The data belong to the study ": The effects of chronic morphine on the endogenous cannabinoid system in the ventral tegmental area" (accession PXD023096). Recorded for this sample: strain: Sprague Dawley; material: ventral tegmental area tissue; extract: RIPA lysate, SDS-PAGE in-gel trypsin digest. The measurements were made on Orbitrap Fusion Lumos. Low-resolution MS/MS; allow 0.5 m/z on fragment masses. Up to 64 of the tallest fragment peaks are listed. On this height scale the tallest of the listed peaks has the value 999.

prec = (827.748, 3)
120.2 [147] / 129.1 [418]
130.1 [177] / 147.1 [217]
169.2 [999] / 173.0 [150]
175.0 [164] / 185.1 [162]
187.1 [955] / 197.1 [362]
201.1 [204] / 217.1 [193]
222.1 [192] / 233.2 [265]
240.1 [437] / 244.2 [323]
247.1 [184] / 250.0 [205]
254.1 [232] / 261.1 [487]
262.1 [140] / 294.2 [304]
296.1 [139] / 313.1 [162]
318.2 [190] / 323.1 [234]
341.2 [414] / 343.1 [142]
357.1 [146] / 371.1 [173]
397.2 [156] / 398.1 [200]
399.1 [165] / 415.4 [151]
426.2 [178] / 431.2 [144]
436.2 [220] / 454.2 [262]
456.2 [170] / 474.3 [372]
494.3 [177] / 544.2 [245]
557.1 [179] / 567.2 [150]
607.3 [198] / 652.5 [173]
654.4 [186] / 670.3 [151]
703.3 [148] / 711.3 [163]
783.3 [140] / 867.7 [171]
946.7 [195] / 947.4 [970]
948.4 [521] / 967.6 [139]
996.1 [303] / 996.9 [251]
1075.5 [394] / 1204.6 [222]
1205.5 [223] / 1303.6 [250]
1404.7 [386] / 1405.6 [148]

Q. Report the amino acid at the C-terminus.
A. K, that is, lysine.

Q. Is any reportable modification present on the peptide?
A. Yes, it has phosphorylation on S6.

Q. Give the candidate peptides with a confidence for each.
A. DVPVGS[Phospho]IICITVEKPQDIEAFK
Est. probability: 0.98

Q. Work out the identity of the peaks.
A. [(947.4, "y8"), (187.1, "a2"), (948.4, "y8 13C"), (129.1, "y1-H2O"), (1075.5, "y9"), (1404.7, "y12"), (474.3, "y8 2+"), (197.1, "b2-H2O"), (294.2, "y2"), (1303.6, "y11"), (1204.6, "y10"), (147.1, "y1"), (607.3, "y5"), (494.3, "y4"), (652.5, "y11 2+"), (867.7, "y15 2+"), (1405.6, "y12 13C"), (431.2, "b8 2+")]

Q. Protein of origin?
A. Dihydrolipoyllysine-residue acetyltransferase component of pyruvate dehydrogenase complex, mitochondrial (Dlat, P08461), residues 147 to 168.